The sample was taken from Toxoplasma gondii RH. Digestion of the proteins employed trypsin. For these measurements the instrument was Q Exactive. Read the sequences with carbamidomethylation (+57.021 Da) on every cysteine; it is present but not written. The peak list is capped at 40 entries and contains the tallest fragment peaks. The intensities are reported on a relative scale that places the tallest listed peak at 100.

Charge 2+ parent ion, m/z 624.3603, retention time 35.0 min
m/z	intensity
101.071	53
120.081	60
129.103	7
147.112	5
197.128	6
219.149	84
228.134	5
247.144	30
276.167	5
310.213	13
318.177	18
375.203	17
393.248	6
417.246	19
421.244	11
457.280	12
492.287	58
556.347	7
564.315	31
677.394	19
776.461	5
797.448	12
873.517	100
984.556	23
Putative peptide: FVQPVLFVGNK - confident, 99%
Mods: none | Elemental formula: C61H94N14O14 | Explained intensity: 85% | Bond coverage: 8 of 10 | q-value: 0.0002
Peak labels:
* 147.11 = y1 +K
* 318.18 = y3 +GN
* 417.25 = y4 +V
* 564.32 = y5 +F
* 677.39 = y6 +L
* 776.46 = y7 +V
* 873.52 = y8 +P
* 247.14 = b2 +FV
* 375.20 = b3 +Q
* 129.10 = y1-18
* 984.56 = y9-17
* 219.15 = a2
* 197.13 = int. PV
* 228.13 = int. VQ
* 310.21 = int. PVL
* 457.28 = int. PVLF
* 556.35 = int. PVLFV
* 101.07 = Q immonium
* 120.08 = F immonium